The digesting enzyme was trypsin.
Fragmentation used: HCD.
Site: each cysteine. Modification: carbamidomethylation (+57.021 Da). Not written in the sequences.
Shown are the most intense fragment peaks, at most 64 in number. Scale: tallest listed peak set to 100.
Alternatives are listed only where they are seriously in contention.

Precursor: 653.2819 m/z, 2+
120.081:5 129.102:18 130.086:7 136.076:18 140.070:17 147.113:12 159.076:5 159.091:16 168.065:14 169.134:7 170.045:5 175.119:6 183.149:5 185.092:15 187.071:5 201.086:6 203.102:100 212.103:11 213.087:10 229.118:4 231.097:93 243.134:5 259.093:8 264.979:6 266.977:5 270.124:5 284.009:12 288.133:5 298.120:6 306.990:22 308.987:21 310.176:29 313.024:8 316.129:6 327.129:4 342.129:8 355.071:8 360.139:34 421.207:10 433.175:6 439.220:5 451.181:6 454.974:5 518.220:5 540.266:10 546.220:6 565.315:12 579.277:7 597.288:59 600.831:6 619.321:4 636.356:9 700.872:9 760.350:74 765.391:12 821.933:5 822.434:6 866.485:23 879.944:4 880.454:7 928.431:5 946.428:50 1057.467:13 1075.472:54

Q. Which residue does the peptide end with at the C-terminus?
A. It is lysine (K).

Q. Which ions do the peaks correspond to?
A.
y1: 147.11
y2: 310.18
y3: 439.22
y4: 540.27
y5: 597.29
y6: 760.35
y7: 946.43
y8: 1075.47
b2: 231.10
b3: 360.14
b4: 546.22
y1-H2O: 129.10
y1-NH3: 130.09
y3-H2O: 421.21
y5-H2O: 579.28
y8-H2O: 1057.47
b2-H2O: 213.09
b3-H2O: 342.13
a2: 203.10
a4: 518.22
internal-GT: 159.08
internal-EE: 259.09
internal-EW-CO: 288.13
internal-EW-H2O: 298.12
internal-EW: 316.13
internal-YGTQ(deam): 451.18
imm Y: 136.08
imm W: 159.09

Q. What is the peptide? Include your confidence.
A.
  TEEWYGTQ(deam)YK (confidence 0.99)